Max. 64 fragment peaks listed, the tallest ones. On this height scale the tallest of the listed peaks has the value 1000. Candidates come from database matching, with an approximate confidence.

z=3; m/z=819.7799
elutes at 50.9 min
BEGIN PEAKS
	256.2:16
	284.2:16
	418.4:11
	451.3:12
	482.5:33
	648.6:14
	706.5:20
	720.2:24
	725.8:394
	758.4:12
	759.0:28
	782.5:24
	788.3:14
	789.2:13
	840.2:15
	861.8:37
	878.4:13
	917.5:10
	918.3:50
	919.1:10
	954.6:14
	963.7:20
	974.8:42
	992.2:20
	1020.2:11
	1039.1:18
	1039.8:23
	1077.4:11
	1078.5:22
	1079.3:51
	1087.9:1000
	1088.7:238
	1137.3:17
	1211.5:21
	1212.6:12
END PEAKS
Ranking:
#1 [Acetyl]-AAVPELLEQQEEDRSK[iTRAQ8plex]LR, probability 0.99
Mods: acetylation on the N-terminus and an iTRAQ 8-plex tag on K16 | Precursor mass error: +0.0 ppm | Intensity explained: 69% | Backbone bonds with an ion: 5 of 17 | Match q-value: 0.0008
Explained peaks: 963.7 = y_5; 482.5 = y_5^2; 861.8 = y_11^2; 918.3 = y_12^2; 974.8 = y_13^2; 1087.9 = y_15^2; 725.8 = y_15^3

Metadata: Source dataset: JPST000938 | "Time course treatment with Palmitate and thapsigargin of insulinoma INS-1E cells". This one is from Rattus rattus. Sample details: material: INS-1E insulinoma cells; strain: INS-1E. Protease: trypsin. Instrument and fragmentation method: LTQ Orbitrap Velos, CID. The fragment scans are low resolution (about ±0.5 m/z).